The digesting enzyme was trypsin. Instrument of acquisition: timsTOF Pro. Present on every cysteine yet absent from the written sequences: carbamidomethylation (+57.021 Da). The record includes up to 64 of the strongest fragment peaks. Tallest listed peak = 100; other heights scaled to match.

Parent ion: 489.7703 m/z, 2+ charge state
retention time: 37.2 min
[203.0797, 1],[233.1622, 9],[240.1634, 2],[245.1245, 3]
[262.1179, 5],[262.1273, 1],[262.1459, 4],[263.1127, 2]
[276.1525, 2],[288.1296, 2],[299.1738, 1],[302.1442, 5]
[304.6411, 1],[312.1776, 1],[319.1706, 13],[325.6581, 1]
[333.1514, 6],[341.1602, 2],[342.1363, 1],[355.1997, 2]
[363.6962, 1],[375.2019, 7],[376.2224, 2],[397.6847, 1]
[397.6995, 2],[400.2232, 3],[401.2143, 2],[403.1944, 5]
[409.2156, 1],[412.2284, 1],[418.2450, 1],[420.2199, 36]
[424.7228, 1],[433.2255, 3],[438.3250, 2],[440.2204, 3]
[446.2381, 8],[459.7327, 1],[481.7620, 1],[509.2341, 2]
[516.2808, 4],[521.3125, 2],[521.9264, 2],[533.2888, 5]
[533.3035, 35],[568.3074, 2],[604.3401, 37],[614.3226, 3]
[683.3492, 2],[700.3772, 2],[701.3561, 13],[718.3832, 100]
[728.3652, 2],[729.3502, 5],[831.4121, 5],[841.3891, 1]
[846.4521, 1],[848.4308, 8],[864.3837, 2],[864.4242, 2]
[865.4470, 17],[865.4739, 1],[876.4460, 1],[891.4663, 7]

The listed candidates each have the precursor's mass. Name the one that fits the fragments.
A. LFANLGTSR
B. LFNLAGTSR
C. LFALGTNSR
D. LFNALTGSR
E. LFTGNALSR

Selected: D, LFNALTGSR. Counting the matched b and y ions gives 7 for A, 7 for B, 4 for C, 10 for D and 4 for E.

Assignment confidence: 99%
Ions assigned: 233.16 (a2) | 245.12 (y2-NH3) | 262.12 (internal FN) | 262.15 (y2) | 302.14 (y3-NH3) | 319.17 (y3) | 375.20 (b3) | 403.19 (y4-NH3) | 418.25 (a4) | 420.22 (y4) | 433.23 (y8++) | 446.24 (b4) | 516.28 (y5-NH3) | 533.30 (y5) | 604.34 (y6) | 701.36 (y7-NH3) | 718.38 (y7) | 848.43 (y8-NH3) | 865.45 (y8)